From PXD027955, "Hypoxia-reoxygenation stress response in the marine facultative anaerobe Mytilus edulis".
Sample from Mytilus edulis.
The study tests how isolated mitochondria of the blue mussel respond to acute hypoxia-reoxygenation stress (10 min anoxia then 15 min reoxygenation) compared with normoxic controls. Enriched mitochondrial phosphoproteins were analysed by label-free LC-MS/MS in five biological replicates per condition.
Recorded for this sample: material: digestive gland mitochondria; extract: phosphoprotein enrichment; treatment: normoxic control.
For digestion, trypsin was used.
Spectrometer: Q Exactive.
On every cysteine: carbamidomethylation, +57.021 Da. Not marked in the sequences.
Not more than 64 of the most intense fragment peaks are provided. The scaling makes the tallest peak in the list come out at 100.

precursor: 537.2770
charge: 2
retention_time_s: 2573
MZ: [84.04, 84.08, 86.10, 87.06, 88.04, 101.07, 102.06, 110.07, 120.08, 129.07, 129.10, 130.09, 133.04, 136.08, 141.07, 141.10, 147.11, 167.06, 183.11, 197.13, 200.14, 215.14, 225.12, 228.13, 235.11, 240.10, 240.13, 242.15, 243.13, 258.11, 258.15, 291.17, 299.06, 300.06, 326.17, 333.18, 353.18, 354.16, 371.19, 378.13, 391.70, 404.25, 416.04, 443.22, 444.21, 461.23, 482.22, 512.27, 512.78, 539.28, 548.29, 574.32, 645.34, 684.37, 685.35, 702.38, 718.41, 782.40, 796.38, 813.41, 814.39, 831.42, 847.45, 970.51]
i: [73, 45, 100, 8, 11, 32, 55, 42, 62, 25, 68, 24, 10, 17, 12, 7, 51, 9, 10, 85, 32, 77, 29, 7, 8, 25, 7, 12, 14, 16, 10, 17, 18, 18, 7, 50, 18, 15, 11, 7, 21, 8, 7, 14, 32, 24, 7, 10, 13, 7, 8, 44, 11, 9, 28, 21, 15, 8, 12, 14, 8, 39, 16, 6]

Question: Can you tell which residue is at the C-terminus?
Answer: That is lysine (K).

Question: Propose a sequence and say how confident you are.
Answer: ELEQLQGEK
Estimated confidence: 0.99

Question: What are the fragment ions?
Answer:
- 147.11: y1
- 333.18: y3
- 461.23: y4
- 574.32: y5
- 702.38: y6
- 831.42: y7
- 243.13: b2
- 129.10: y1-H2O
- 130.09: y1-NH3
- 258.15: y2-H2O
- 443.22: y4-H2O
- 444.21: y4-NH3
- 684.37: y6-H2O
- 685.35: y6-NH3
- 813.41: y7-H2O
- 814.39: y7-NH3
- 225.12: b2-H2O
- 354.16: b3-H2O
- 482.22: b4-H2O
- 102.06: a1
- 215.14: a2
- 240.10: int EQ-H2O
- 242.15: int QL
- 258.11: int EQ
- 353.18: int LEQ-H2O
- 371.19: int LEQ
- 84.04: immonium E-H2O
- 84.08: immonium K-NH3
- 86.10: immonium L/I
- 101.07: immonium Q

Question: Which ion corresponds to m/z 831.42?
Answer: What appears at m/z 831.42 is y7, namely the last 7 residues (EQLQGEK), charge 1+.

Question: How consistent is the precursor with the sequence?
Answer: Since the calculated m/z is 537.2773, the error works out to -0.6 ppm.